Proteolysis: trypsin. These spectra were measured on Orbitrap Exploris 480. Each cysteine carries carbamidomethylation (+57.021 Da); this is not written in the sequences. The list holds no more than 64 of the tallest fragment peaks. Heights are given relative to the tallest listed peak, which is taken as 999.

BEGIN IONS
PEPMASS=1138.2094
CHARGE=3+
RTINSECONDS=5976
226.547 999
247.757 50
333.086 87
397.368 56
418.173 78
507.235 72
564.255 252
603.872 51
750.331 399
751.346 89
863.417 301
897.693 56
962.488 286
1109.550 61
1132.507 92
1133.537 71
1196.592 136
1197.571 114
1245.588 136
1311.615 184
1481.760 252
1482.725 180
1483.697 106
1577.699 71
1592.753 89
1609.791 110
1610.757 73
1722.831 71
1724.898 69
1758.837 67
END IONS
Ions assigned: 507.235: y4+, 564.255: y5+ +G, 750.331: y6+ +W, 863.417: y7+ +I, 962.488: y8+ +V, 1109.550: y9+ +F, 1196.592: y10+ +S, 1311.615: y11+ +D, 1609.791: y14+ +QGI, 1722.831: y15+ +I, 1132.507: b12+, 1245.588: b13+ +I, 1577.699: b16+ +CDG, 1592.753: y14-NH3+, 333.086: int. CDG
Call: AGICFGDSGGPLICDGIIQGIDSFVIWGCATR - 90%
Modified residues: only the fixed ones
Precursor error: +0.4 ppm
Matched intensity: 50%
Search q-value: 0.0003
Order taken from the database: A1-L12, C14-G16, Q19-I21, C29-R32